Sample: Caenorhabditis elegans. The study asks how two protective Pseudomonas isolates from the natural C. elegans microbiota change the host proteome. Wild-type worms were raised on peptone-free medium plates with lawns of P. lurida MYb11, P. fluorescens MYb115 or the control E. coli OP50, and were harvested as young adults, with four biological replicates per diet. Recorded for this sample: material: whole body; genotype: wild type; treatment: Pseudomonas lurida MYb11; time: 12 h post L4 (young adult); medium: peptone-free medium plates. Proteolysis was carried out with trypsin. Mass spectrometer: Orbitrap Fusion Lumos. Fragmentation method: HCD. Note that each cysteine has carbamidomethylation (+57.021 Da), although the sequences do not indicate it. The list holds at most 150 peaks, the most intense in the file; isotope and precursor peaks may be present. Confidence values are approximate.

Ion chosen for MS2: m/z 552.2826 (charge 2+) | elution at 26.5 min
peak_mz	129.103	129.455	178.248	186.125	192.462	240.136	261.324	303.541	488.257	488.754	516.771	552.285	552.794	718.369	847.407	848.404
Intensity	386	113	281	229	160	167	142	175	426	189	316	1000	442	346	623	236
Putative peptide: AGKEAEELEK
Confidence: 0.90
PTMs: none; Molecular formula: C46H78N12O19; Matched intensity: 75%; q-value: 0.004; Source protein: Myosin-4 (unc-54, P02566); Location: 851-860; Species: Caenorhabditis elegans; Order not fixed by the main ion series: A5-K10
Peaks accounted for: y1-H2O 129.103 | internal-GK 186.125 | b3-NH3 240.136 | y8 2+ 488.257 | y8 2+ 13C 488.754 | y9 2+ 516.771 | parent 2+ 552.285 | y6 718.369 | y7 847.407 | y7 13C 848.404